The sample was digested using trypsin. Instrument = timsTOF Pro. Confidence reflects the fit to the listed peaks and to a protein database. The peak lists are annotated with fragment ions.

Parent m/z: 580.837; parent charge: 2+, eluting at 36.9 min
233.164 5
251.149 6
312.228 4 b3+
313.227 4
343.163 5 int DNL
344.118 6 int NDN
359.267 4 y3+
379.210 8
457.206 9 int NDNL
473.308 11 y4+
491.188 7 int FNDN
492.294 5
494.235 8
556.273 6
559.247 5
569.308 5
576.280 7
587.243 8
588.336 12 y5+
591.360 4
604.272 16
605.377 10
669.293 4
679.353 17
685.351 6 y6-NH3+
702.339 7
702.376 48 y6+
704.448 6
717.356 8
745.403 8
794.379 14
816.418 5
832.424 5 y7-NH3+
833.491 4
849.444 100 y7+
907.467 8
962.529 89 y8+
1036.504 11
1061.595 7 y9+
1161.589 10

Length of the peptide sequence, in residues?
The peptide is 10 residues long.

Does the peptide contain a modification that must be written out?
No, none.

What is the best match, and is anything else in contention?
VVIFNDNLVK [0.99]
Likely interfering peptide: LHGALLVELDGKDFGR, 3+, precursor 580.65. Ions: b2+ 251.149, b4+ 379.210, b5+ 492.294, y4+ 494.235, b6+ 605.377, y6+ 679.353, b7+ 704.448, y7+ 794.379, b8+ 833.491, y8+ 907.467, y9+ 1036.504